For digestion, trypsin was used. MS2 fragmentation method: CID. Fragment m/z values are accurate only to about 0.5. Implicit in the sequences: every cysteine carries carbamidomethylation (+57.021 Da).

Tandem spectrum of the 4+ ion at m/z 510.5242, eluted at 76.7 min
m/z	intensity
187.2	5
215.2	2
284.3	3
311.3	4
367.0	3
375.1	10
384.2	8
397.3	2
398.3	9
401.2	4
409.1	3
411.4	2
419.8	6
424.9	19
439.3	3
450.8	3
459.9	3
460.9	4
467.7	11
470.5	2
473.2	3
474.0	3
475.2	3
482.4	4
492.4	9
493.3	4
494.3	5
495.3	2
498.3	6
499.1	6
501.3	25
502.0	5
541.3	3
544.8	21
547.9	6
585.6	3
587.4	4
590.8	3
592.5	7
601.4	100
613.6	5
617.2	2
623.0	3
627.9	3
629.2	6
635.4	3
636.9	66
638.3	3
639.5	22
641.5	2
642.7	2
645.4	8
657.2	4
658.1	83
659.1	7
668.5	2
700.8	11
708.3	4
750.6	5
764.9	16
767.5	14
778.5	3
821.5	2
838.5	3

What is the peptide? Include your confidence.
TK(+8)HNLEIDELAQQLNEK(+8)
Match probability: 99%
Lower-ranked matches: nothing close

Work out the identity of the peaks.
284.3 y2+, 398.3 y3+, 639.5 y5+, 767.5 y6+, 384.2 y6++, 838.5 y7+, 375.1 b3+, 544.8 b9++, 601.4 b10++, 636.9 b11++, 700.8 b12++, 764.9 b13++

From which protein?
Uncharacterized protein (NWMN_0365, A0A0H3K6X7), residues 11 to 27.